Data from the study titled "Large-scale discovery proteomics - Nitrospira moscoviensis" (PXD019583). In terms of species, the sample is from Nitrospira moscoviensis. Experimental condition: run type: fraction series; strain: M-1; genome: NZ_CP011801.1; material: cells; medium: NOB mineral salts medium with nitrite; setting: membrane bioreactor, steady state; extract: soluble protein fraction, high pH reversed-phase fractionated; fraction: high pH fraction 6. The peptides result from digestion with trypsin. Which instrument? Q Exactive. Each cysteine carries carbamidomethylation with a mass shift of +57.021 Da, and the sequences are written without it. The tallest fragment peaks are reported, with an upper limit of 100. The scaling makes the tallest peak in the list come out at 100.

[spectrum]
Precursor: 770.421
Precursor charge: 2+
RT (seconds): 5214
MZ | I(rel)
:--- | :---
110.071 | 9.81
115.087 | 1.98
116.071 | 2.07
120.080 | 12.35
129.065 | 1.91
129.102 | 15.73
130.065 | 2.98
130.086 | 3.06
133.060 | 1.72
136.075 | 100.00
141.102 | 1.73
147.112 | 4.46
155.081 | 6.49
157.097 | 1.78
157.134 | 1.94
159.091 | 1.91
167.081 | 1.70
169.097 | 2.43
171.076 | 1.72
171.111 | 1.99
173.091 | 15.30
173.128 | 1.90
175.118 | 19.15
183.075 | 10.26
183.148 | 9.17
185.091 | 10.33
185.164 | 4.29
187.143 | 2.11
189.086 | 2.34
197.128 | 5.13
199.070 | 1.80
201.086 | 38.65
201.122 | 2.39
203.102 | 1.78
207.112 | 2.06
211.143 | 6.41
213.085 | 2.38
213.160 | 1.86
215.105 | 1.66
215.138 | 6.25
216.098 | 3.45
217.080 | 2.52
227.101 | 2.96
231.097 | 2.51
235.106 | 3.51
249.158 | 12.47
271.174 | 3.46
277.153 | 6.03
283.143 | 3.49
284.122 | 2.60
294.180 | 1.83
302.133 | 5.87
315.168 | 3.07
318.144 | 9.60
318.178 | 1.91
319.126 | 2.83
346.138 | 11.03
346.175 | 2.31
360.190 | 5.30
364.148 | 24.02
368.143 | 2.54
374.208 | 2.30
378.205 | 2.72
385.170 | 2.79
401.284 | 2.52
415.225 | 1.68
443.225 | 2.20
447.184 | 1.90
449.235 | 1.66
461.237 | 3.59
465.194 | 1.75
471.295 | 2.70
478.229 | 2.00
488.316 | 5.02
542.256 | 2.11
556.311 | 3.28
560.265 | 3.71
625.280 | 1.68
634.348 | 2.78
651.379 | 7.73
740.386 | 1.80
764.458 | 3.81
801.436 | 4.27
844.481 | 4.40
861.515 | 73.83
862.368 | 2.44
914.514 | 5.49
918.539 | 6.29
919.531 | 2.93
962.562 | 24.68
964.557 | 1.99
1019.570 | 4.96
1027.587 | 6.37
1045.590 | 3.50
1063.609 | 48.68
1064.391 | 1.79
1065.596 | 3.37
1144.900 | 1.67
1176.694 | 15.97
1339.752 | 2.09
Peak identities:
- 175.12: y1 +R
- 401.28: y3 +LI
- 488.32: y4 +S
- 651.38: y5 +Y
- 764.46: y6 +I
- 861.52: y7 +P
- 962.56: y8 +T
- 1063.61: y9 +T
- 1176.69: y10 +L
- 1339.75: y11 +Y
- 201.09: b2 +EA
- 364.15: b3 +Y
- 271.17: y2-NH3
- 634.35: y5-NH3
- 844.48: y7-NH3
- 1045.59: y9-H2O
- 183.08: b2-H2O
- 346.14: b3-H2O
- 560.27: b5-H2O
- 173.09: a2
- 173.13: SL-CO internal
- 183.15: PI-CO internal
- 185.09: TT-H2O internal
- 187.14: LT-CO internal
- 197.13: LT-H2O internal
- 201.12: SL internal
- 203.10: TT internal
- 207.11: AY-CO internal
- 211.14: PI internal
- 215.14: LT internal
- 235.11: AY internal
- 249.16: YL-CO internal
- 277.15: YL internal
- 374.21: PIY internal
- 449.24: AYLT internal
- 461.24: PIYS internal
- 136.08: Y immonium
Sequence: EAYLTTPIYSLIR
Match confidence: 0.99
Modifications: none
Elemental formula: C72H114N16O21
Matched intensity: 70%
Protein match: Uncharacterized protein (NITMOv2_4828, A0A0K2GJT0)
Residues: 372-384
Protein's organism: Nitrospira moscoviensis
Residues the ladder does not order: E1-A2